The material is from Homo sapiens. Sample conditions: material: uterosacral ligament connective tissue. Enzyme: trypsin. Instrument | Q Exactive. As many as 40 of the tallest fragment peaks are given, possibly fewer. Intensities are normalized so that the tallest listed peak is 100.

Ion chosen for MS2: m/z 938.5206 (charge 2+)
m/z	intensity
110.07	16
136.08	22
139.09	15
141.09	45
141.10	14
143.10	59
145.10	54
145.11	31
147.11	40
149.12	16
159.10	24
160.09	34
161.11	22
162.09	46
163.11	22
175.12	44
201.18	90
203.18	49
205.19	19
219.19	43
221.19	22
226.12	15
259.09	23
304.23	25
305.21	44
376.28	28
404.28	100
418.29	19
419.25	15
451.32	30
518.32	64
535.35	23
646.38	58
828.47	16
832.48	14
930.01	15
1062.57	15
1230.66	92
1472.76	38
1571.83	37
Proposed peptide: (+304.21)-VNQPASFAVQLNGAR, 90%
Calculated monoisotopic mass: 1875.0269 Da | Bonds covered: 6 of 14 | Measured neutral mass: 1875.027 Da | Residues the ladder does not order: P4-A5, S6-F7, A8-A14
Peaks accounted for: 175.12 = y1, 828.47 = y8, 1062.57 = y10, 1230.66 = y12, 1472.76 = y14, 404.28 = b1, 518.32 = b2, 646.38 = b3, 376.28 = a1, 930.01 = p-NH3^2+